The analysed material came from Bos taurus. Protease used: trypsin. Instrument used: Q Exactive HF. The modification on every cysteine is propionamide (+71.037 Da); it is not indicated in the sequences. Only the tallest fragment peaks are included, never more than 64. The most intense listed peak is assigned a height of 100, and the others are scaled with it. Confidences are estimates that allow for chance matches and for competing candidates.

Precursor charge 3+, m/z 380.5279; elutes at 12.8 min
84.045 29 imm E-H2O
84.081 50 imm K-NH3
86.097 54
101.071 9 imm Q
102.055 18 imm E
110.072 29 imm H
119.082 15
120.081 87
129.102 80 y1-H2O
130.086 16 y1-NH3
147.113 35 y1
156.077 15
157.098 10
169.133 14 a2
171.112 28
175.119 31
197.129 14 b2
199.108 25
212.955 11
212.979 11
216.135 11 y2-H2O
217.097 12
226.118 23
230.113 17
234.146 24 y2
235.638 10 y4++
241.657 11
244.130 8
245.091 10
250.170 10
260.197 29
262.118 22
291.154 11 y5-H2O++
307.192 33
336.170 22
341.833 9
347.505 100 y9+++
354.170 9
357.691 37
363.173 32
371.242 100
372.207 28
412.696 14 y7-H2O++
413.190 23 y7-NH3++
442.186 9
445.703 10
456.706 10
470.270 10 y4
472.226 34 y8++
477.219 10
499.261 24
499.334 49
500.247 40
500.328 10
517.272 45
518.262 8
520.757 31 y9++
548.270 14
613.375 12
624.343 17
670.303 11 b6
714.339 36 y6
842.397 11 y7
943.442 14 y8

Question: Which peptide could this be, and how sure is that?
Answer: VPTQDEVHSK, 0.99